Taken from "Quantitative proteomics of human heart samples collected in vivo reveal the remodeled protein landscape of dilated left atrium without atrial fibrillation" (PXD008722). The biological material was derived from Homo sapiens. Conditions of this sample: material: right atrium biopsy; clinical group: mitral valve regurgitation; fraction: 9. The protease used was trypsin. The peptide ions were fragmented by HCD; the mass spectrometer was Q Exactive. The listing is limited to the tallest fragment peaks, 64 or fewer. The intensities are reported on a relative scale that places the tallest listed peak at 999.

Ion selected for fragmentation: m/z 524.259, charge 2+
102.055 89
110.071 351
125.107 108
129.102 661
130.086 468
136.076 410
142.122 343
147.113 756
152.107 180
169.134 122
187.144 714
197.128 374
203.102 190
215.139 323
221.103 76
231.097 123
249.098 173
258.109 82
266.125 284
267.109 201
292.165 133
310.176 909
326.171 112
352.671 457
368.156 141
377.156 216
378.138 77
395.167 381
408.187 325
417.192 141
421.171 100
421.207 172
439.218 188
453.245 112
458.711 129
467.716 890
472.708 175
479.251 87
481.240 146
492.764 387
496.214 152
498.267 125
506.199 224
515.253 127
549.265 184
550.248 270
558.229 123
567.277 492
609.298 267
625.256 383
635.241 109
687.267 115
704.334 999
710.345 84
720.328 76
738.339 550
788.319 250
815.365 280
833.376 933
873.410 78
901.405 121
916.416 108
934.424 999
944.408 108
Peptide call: LTEHQEYK
P(correct): 0.99
Other contenders: none found
PTMs: none | Theoretical neutral mass: 1046.5033 Da | Backbone bonds with an ion: 7 of 7 | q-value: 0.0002 | Taxon: Homo sapiens | Residues the ladder does not order: none
Ions assigned: 102.055 imm E; 110.071 imm H; 129.102 y1-H2O; 130.086 y1-NH3; 136.076 imm Y; 147.113 y1; 187.144 a2; 197.128 b2-H2O; 203.102 int. TE-CO; 215.139 b2; 231.097 int. TE; 249.098 int. EH-H2O; 258.109 int. QE; 266.125 int. HQ; 267.109 int. EH; 292.165 y2-H2O; 310.176 y2; 326.171 b3-H2O; 352.671 y5++; 368.156 int. TEH; 377.156 int. EHQ-H2O; 395.167 int. EHQ; 408.187 y6-H2O++; 417.192 y6++; 421.171 int. QEY; 421.207 y3-H2O; 439.218 y3; 453.245 a4; 458.711 y7-H2O++; 467.716 y7++; 481.240 b4; 496.214 int. TEHQ; 515.253 parent-H2O++; 549.265 y4-H2O; 550.248 y4-NH3; 558.229 int. HQEY; 567.277 y4; 609.298 b5; 704.334 y5; 710.345 a6; 720.328 b6-H2O; 738.339 b6; 815.365 y6-H2O; 833.376 y6; 873.410 a7; 901.405 b7; 916.416 y7-H2O; 934.424 y7